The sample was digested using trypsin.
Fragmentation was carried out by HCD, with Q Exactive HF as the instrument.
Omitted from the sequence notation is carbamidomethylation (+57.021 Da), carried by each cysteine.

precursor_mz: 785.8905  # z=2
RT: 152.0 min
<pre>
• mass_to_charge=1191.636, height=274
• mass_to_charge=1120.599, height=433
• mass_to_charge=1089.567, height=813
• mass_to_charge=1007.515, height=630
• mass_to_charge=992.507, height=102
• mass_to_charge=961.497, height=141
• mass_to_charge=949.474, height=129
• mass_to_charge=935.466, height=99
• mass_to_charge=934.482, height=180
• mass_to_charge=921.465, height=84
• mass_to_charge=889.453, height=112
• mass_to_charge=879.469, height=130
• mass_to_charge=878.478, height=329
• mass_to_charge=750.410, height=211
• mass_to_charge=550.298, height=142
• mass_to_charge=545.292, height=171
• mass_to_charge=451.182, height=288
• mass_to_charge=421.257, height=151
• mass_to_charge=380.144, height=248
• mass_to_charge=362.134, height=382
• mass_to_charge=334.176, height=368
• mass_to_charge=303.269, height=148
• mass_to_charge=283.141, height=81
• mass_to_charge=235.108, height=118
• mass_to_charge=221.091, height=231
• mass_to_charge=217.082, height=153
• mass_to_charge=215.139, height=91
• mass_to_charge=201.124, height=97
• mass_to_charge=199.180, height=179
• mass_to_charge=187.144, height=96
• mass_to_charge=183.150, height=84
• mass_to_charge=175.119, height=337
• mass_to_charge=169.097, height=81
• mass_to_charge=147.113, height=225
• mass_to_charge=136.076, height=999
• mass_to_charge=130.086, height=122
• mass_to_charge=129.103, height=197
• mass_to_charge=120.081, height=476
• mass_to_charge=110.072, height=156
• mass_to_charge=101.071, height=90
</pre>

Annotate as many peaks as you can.
* 101.071 = immonium Q
* 120.081 = immonium F
* 136.076 = immonium Y
* 175.119 = y1
* 201.124 = SL internal
* 217.082 = b2
* 235.108 = YA internal
* 362.134 = b3-H2O
* 380.144 = b3
* 421.257 = y3
* 451.182 = b4
* 550.298 = y4
* 750.410 = y6
* 878.478 = y7
* 1007.515 = y8
* 1120.599 = y9
* 1191.636 = y10

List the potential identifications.
DTYALEQSLEFVR - confident

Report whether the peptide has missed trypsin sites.
No missed sites.

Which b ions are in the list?
b2, b3 and b4.